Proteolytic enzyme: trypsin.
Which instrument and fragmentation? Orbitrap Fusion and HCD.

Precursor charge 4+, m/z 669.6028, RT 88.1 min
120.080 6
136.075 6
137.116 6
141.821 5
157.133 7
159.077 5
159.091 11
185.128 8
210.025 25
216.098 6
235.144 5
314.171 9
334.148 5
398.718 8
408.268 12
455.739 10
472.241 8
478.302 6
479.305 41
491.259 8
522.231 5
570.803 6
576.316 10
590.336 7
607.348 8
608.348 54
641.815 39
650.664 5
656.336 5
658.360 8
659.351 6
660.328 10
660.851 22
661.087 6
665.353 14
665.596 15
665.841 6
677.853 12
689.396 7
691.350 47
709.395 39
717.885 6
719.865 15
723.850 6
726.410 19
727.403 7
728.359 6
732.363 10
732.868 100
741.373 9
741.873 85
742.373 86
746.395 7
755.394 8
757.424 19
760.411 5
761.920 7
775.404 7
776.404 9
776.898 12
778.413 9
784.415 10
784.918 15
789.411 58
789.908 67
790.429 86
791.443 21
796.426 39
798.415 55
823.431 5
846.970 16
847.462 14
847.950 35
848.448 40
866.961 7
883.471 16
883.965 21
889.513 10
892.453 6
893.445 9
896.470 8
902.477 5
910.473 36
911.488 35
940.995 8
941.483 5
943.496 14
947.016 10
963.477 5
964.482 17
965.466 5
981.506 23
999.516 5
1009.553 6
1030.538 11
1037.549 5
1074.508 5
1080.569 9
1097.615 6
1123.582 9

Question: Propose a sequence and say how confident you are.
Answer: VR[+10.0083]YTQVWSHDVTIVANSTEASR[+10.0083]K[+8.0142] - secure, 99%

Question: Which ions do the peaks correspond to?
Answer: b12-H2O++ = 732.87, b12++ 13C = 742.37, b12++ = 741.87, b13-NH3++ = 789.91, b13-H2O++ = 789.41, b13++ = 798.42, y5+ = 608.35, b11++ = 691.35, y4+ = 479.31, b14++ 13C = 848.45, y6+ = 709.40, b10++ = 641.82, y7+ = 796.43, y8+ = 910.47, b14++ = 847.95, y9+ = 981.51, b15++ 13C = 883.97, b6+ = 757.42, y9-NH3+ = 964.48, b15++ = 883.47, b7+ = 943.50, parent-NH3++++ = 665.35, y3+ = 408.27, imm. W = 159.09, b8+ = 1030.54, y8++ = 455.74, y8-NH3+ = 893.45, y10+ = 1080.57, y7-H2O+ = 778.41, b5+ = 658.36, y7++ = 398.72, y9++ = 491.26, y16++ = 866.96, y14-NH3++ = 746.40, y5-H2O+ = 590.34, imm. Y = 136.08, y8-H2O+ = 892.45, y1-H2O+ = 137.12, y15++ = 823.43, b17+++ = 656.34, AS internal = 159.08

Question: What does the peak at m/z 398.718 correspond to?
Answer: The annotation at m/z 398.718 is y7++, which stands for the last 7 residues (STEASRK), charge 2+.

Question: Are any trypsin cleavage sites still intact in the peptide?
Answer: The peptide contains none.

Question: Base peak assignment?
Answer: The ion at m/z 732.868 is b12-H2O++, corresponding to the first 12 residues (VRYTQVWSHDVT), charge 2+ after loss of water.

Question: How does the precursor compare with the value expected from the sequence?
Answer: Referenced to the computed m/z of 669.6028, the error is 0.0 ppm.